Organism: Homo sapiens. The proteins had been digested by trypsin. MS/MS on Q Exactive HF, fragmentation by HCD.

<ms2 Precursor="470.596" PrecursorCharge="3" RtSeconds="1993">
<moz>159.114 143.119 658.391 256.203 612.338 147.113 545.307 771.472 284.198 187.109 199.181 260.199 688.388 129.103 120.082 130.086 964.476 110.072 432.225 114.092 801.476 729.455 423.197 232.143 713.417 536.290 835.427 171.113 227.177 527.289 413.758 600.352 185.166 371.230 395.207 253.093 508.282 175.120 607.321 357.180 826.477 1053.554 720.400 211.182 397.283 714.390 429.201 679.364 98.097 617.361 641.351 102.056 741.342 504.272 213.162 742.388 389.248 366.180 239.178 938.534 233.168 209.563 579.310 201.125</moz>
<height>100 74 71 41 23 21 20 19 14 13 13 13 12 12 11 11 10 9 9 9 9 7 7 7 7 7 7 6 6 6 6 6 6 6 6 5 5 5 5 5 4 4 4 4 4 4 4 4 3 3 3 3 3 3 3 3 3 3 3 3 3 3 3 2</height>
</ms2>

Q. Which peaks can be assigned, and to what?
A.
147.113	y1
260.199	y2
389.248	y3
504.272	y4
617.361	y5
688.388	y6
801.476	y7
938.534	y8
1053.554	y9
527.289	y9²⁺
612.338	y11²⁺
187.109	b2
129.103	y1-H2O
130.086	y1-NH3
371.230	y3-H2O
159.114	a2
366.180	int. IDH
429.201	int. ALDE
102.056	imm. E
110.072	imm. H

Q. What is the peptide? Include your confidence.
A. {"SVGIDHLALDEIK": "99%"}

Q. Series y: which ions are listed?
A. y1, y2, y3, y4, y5, y6, y7, y8, y9 and y11.

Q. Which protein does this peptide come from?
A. Glyoxylate reductase/hydroxypyruvate reductase (GRHPR, Q9UBQ7), residues 82 to 94.

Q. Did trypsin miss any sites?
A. No site was missed.

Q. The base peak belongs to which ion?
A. That peak, m/z 159.114, is a2: the first 2 residues (SV), charge 1+, minus CO.